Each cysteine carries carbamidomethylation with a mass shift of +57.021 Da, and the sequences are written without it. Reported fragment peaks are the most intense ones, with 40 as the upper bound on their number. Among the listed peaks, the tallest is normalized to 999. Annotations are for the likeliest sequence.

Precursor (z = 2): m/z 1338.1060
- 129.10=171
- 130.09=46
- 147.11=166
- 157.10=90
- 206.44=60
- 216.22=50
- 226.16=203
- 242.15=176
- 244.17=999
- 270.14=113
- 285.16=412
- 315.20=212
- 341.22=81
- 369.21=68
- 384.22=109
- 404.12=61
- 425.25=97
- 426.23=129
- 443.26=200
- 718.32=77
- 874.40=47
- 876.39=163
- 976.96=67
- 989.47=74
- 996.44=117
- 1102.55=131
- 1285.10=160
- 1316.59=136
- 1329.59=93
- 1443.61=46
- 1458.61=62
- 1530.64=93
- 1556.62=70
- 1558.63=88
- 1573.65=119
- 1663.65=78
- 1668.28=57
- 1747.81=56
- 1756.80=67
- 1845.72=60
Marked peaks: 244.17 y2 | 285.16 b2 | 315.20 y3 | 226.16 y2-18 | 443.26 y4 | 129.10 a1 | 147.11 y1 | 876.39 y8 | 1102.55 y10 | 426.23 y4-17 | 1573.65 b13 | 384.22 b3 | 425.25 y4-18 | 1329.59 precursor-17^2 | 157.10 b1 | 718.32 y6 | 989.47 y9 | 1556.62 b13-17 | 1458.61 b12 | 404.12 int(CDQ) | 1747.81 y16 | 874.40 y16^2 | 130.09 y1-17
Likeliest peptide: [Carbamyl]-LQVWDQDSGRDDDLLGTCDQAPK - high
Elemental formula: C110H171N33O43S; Calculated monoisotopic mass: 2674.1929 Da; Error: +1.7 ppm; Bond coverage: 13 of 22; Source protein: Perforin-1 (PRF1, P14222); Organism: Homo sapiens; Residues the ladder does not order: W4-D7, S8-D12, G16-T17, C18-D19

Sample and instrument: Sample origin: Homo sapiens. The proteins underwent trypsin digestion. How were the ions fragmented? By HCD.